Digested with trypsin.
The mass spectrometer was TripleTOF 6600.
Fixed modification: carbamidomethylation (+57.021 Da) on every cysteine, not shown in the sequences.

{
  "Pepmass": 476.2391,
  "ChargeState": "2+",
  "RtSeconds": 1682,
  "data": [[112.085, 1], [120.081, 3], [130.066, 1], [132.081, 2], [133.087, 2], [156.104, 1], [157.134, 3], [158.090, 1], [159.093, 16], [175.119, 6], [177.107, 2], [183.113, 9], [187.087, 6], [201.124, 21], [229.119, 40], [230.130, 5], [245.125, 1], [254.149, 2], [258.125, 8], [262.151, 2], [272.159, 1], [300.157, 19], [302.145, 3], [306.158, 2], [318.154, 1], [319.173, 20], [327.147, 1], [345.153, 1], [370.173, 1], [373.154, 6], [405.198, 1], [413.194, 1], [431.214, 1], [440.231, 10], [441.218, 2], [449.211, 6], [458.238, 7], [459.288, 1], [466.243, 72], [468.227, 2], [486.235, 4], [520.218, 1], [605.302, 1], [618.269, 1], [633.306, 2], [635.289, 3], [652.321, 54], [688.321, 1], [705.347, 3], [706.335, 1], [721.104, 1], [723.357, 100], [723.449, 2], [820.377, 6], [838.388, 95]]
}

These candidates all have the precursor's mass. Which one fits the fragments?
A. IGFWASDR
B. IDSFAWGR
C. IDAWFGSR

C: IDAWFGSR. Matches among the b and y ions: 2 for A, 4 for B and 11 for C.

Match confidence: near certain
Ions assigned: 120.081 = imm. F, 159.093 = imm. W, 175.119 = y1, 201.124 = a2, 229.119 = b2, 230.130 = int(AW-CO), 245.125 = y2-NH3, 258.125 = int(AW), 262.151 = y2, 272.159 = a3, 300.157 = b3, 302.145 = y3-NH3, 318.154 = y5-NH3++, 319.173 = y3, 373.154 = int(DAW), 449.211 = y4-NH3, 458.238 = a4, 466.243 = y4, 468.227 = b4-H2O, 486.235 = b4, 520.218 = int(DAWF), 633.306 = b5, 635.289 = y5-NH3, 652.321 = y5, 705.347 = y6-H2O, 706.335 = y6-NH3, 723.357 = y6, 820.377 = y7-H2O, 838.388 = y7